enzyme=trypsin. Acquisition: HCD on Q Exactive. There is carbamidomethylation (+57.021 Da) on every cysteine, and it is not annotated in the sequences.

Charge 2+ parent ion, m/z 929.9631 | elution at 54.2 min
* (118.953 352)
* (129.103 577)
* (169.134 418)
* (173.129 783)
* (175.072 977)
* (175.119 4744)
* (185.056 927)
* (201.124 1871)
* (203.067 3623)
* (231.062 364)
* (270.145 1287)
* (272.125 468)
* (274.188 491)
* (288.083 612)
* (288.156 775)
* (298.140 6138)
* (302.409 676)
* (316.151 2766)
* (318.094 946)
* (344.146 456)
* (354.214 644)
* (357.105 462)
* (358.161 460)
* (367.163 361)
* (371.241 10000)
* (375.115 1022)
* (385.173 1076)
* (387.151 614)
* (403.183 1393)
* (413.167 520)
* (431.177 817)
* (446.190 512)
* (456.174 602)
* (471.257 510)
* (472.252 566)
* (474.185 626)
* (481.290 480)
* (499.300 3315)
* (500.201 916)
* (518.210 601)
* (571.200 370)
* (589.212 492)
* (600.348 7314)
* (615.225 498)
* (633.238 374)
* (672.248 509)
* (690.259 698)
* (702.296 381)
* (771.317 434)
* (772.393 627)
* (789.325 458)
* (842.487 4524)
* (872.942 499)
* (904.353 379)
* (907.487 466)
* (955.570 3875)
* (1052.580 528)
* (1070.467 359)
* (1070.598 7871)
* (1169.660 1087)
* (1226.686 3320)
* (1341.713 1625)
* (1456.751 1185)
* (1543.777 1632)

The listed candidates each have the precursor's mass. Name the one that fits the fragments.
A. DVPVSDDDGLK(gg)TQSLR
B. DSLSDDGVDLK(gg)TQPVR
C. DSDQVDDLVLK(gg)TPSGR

Option: B; peptide: DSLSDDGVDLK(gg)TQPVR. Ion matches (b and y): 1 for A, 22 for B and 4 for C.

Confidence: 99%
Ion assignments:
- y1, 175.119
- y2, 274.188
- y3, 371.241
- y4, 499.300
- y5, 600.348
- y6, 842.487
- y7, 955.570
- y8, 1070.598
- y9, 1169.660
- y10, 1226.686
- y11, 1341.713
- y12, 1456.751
- y13, 1543.777
- y13²⁺, 772.393
- b2, 203.067
- b3, 316.151
- b4, 403.183
- b5, 518.210
- b6, 633.238
- b7, 690.259
- b8, 789.325
- b9, 904.353
- y3-NH3, 354.214
- y4-H2O, 481.290
- y8-H2O, 1052.580
- b2-H2O, 185.056
- b3-H2O, 298.140
- b4-H2O, 385.173
- b5-H2O, 500.201
- b6-H2O, 615.225
- b7-H2O, 672.248
- b8-H2O, 771.317
- a2, 175.072
- a3, 288.156
- SL-CO internal, 173.129
- SL internal, 201.124
- DD internal, 231.062
- DGV internal, 272.125
- DDG internal, 288.083
- SDD internal, 318.094
- SDDG internal, 375.115
- DDGV internal, 387.151
- LSDD internal, 431.177
- DLK(gg) internal, 471.257
- K(gg)TQ internal, 472.252